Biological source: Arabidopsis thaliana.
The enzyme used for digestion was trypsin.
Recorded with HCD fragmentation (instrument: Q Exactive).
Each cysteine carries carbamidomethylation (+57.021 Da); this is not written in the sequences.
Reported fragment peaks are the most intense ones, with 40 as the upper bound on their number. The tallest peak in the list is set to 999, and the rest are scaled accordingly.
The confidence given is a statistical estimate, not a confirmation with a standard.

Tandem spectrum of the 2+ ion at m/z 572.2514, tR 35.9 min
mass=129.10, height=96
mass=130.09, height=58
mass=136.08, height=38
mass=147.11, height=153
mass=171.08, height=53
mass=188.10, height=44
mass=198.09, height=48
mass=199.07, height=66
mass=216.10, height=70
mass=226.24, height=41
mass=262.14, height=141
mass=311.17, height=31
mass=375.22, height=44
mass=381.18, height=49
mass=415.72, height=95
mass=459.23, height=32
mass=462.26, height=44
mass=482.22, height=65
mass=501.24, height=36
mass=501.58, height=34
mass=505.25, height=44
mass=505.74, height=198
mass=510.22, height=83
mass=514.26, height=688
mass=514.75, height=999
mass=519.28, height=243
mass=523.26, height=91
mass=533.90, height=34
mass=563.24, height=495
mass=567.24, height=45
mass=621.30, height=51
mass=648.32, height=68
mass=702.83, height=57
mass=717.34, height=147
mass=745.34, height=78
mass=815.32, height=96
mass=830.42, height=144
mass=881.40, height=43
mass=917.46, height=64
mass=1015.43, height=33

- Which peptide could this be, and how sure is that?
  QSLS[+79.9663]EGSLDK
Assignment confidence: 99%

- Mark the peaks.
  - 563.24: precursor-H2O^2+
- 519.28: y5
- 147.11: y1
- 717.34: y7-H3PO4
- 830.42: y8-H3PO4
- 262.14: y2
- 815.32: y7
- 129.10: y1-H2O
- 415.72: y8-H3PO4^2+
- 523.26: precursor-H3PO4^2+
- 216.10: b2
- 648.32: y6
- 199.07: b2-NH3
- 917.46: y9-H3PO4
- 130.09: y1-NH3
- 198.09: b2-H2O
- 462.26: y4
- 188.10: a2
- 375.22: y3
- 1015.43: y9
- 459.23: y9-H3PO4^2+
- 311.17: b3-H2O

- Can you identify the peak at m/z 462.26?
  Ion: y4. m/z: 462.26. Corresponds to the last 4 residues (SLDK), charge 1+.

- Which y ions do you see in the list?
  y1, y2, y3, y4, y5, y6, y7 and y9.

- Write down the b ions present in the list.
  b2.

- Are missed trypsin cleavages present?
  Missed cleavages: none.